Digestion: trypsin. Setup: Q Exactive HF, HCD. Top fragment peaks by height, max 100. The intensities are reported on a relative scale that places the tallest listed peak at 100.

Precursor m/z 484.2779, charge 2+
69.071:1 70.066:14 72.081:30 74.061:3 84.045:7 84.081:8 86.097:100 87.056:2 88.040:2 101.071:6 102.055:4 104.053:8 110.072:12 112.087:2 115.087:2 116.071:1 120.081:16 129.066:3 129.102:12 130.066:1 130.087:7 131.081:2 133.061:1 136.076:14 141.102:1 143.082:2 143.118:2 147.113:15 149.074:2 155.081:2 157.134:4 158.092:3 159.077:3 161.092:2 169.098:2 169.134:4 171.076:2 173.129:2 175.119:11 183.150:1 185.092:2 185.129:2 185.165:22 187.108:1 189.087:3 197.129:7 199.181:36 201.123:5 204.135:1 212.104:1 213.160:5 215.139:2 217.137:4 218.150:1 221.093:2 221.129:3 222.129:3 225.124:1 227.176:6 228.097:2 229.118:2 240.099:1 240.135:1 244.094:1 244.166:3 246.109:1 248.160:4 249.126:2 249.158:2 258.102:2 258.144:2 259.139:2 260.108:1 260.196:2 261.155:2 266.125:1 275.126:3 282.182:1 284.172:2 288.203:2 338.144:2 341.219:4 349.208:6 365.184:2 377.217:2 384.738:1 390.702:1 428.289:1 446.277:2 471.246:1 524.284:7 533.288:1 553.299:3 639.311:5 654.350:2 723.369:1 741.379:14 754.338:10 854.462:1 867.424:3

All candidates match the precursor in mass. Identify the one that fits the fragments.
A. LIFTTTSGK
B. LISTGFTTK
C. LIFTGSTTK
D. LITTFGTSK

B, peptide LISTGFTTK. b and y ions with a match: 5 for A, 8 for B, 6 for C and 4 for D.

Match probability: 99%
What each peak is: 74.06 is imm(T); 84.08 is imm(K-NH3); 86.10 is imm(L/I); 120.08 is imm(F); 129.10 is y1-H2O; 130.09 is y1-NH3; 147.11 is y1; 199.18 is a2; 227.18 is b2; 228.10 is internal STG-H2O; 246.11 is internal STG; 248.16 is y2; 349.21 is y3; 553.30 is y5; 654.35 is y6; 723.37 is y7-H2O; 741.38 is y7; 854.46 is y8
Probable co-eluting peptide: VLDDFTTR (2+, m/z 483.75): 175.12 is y1; 213.16 is b2; 377.22 is y3; 524.28 is y4; 639.31 is y5; 754.34 is y6; 867.42 is y7